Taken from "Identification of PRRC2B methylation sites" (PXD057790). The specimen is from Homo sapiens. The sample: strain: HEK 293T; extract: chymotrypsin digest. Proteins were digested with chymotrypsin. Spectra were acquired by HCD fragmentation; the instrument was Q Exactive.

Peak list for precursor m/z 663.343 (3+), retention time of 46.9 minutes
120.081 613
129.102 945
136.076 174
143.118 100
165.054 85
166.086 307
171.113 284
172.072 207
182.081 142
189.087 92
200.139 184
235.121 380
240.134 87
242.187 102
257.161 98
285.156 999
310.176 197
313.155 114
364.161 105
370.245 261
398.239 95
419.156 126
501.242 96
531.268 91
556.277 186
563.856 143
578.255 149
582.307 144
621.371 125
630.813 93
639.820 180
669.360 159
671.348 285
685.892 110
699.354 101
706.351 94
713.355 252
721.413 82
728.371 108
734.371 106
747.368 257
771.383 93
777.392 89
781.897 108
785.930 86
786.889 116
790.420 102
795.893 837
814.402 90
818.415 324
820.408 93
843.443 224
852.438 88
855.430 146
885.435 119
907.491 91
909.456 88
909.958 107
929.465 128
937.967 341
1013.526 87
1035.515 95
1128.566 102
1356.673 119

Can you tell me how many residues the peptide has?
Peptide length = 17 residues.

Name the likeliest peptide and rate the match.
IGNLPHEVDKSELKDFF
Estimated probability: 0.99

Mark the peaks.
166.086 y1+; 313.155 y2+; 556.277 y4+; 669.360 y5+; 885.435 y7+; 1013.526 y8+; 1128.566 y9+; 1356.673 y11+; 747.368 y12++; 795.893 y13++; 852.438 y14++; 909.456 y15++; 937.967 y16++; 171.113 b2+; 285.156 b3+; 398.239 b4+; 786.889 y13-H2O++; 843.443 b8-NH3+; 143.118 a2+; 257.161 a3+; 370.245 a4+; 172.072 internal GN; 235.121 internal PH; 242.187 internal LK; 364.161 internal PHE; 578.255 internal PHEVD; 706.351 internal PHEVDK; 120.081 F immonium; 909.958 y15++ 13C

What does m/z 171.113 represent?
Peak m/z 171.113 -> b2+: the first 2 residues (IG), charge 1+.

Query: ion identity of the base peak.
Ion b3+ is the peak at m/z 285.156: the first 3 residues (IGN), charge 1+.